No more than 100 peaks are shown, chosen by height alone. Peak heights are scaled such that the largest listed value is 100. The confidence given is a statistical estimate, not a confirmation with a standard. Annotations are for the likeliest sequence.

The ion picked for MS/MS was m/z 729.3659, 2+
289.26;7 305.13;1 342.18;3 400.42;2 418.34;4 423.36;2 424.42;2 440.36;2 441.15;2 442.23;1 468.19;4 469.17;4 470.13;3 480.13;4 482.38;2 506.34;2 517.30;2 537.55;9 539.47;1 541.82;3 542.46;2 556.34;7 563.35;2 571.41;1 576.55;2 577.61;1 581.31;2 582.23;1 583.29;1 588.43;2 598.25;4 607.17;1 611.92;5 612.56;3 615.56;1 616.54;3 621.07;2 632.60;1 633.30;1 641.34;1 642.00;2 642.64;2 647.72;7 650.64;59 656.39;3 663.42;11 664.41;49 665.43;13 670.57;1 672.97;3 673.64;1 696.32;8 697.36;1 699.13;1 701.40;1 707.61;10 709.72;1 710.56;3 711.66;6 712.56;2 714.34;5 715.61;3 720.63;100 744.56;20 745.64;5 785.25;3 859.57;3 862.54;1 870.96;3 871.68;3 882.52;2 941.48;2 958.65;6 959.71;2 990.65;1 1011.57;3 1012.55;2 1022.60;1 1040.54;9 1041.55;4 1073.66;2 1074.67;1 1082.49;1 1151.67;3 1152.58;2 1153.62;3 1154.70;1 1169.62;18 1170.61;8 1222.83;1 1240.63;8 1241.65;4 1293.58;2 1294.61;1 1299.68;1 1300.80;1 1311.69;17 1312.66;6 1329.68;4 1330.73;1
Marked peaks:
720.63  p-H2O^2
650.64  y(12)^2
744.56  y(7)
1169.62  b(11)
1311.69  b(13)
537.55  y(10)^2
1040.54  b(10)
1170.61  b(11) 13C
1240.63  b(12)
696.32  b(7)-H2O
289.26  y(3)
958.65  y(9)
1312.66  b(13) 13C
714.34  b(7)
745.64  y(7) 13C
1241.65  b(12) 13C
418.34  y(4)
1041.55  b(10) 13C
859.57  y(8)
1151.67  b(11)-H2O
517.30  y(5)
941.48  b(9)
1073.66  y(10)
482.38  b(5)-H2O
959.71  y(9) 13C
697.36  b(7)-H2O 13C
1074.67  y(10) 13C
Possible sequences:
* GTPEDVDRAVEAAK (prob. 0.99)
Mods: none
Molecular formula: C60H100N18O24
Mass error: +1.0 ppm
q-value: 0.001
Precursor neutral mass: 1456.717 Da
Residues the ladder does not order: G1-T2, P3-E4, R8-A9

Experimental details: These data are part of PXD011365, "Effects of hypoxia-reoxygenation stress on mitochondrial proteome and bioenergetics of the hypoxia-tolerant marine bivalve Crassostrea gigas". Organism(s): Magallana gigas. Experimental condition: material: gill mitochondria. The proteins underwent trypsin digestion. Precursors were fragmented using CID. Expect fragment mass errors of up to 0.5 m/z.